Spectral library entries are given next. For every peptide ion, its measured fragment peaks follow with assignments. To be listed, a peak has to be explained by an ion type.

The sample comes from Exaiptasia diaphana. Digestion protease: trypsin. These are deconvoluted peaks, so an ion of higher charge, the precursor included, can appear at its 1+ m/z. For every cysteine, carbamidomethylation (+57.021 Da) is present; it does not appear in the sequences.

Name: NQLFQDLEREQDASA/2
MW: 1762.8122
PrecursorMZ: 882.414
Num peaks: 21
101.071 23 immonium Q
120.080 37 immonium F
159.076 39 y2-18
177.087 65 y2
226.082 215 b2-17
230.114 52 y3-18
243.109 999 b2
339.166 73 b3-17
356.192 659 b3
503.261 126 b4
758.846 50 b12^2
776.352 210 y7
905.398 69 y8
1018.481 140 y9
1133.511 296 y10
1244.545 128 y11-17
1261.563 400 y11
1273.604 137 b10
1401.670 49 b11
1408.637 680 y12
1521.715 561 y13
Assignment confidence: confident

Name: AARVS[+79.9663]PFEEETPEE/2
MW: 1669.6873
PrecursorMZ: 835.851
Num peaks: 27
115.087 26 a2
120.081 122 immonium F
130.050 65 y1-18
148.061 29 y1
171.113 24 int. TP-28
199.108 365 int. TP
213.088 43 int. ET-18
227.103 705 int. PE
231.098 23 int. ET
259.093 355 y2-18
277.104 101 y2
299.183 67 b3
356.146 121 y3-18
374.156 999 y3
467.273 401 b5-98
475.204 73 y4
711.397 27 b7-98
840.436 168 b8-98
938.413 27 b8
939.412 32 b8+i
969.483 25 b9-98
970.479 29 b9-98+i
1067.455 34 b9
1098.523 225 b10-98
1196.499 83 b10
1199.571 311 b11-98
1279.531 181 b11-18
Assignment confidence: confident

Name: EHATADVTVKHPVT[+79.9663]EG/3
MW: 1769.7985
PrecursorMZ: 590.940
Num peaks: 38
110.071 141 immonium H
187.071 201 y2-18
249.098 629 b2-18
267.109 683 b2
288.119 401 y3-98
320.135 229 b3-18
338.146 236 b3
387.187 88 y4-98
421.183 104 b4-18
475.259 149 y9-98^2
484.240 999 y5-98
492.215 85 b5-18
582.217 199 y5
607.246 425 b6-18
621.297 150 y6-98
625.257 414 b6
706.315 112 b7-18
724.325 182 b7
749.393 255 y7-98
807.362 265 b8-18
825.374 78 b8
847.372 91 y7
848.459 349 y8-98
949.509 294 y9-98
1048.577 485 y10-98
1171.586 421 b11-18
1189.593 149 b11
1234.642 155 y12-98
1335.689 352 y13-98
1357.724 411 a13
1367.704 322 b13-18
1385.715 463 b13
1406.726 930 y14-98
1468.753 253 b14-98
1504.704 127 y14
1543.787 388 y15-98
1597.794 119 b15-98
1770.805 221 prec
Assignment confidence: confident

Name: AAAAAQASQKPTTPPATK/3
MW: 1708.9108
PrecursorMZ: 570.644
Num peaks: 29
115.087 204 a2
129.102 79 y1-18
130.086 14 y1-17
143.081 372 b2
147.113 23 y1
169.097 90 int. PA
200.103 28 int. AQ
214.118 300 b3
257.160 36 a4
285.156 121 b4
406.730 66 y8^2
416.248 23 y4
470.778 22 y9^2
513.303 171 y5
523.283 21 y16^3
578.323 74 y11^2
604.835 25 y12-18^2
613.839 188 y12^2
740.394 25 y15-17^2
812.451 318 y8
940.543 37 y9
1155.635 37 y11
1226.678 62 y12
1337.705 251 y13-17
1354.731 294 y13
1425.770 777 y14
1496.805 660 y15
1567.842 999 y16
1638.882 125 y17
Assignment confidence: confident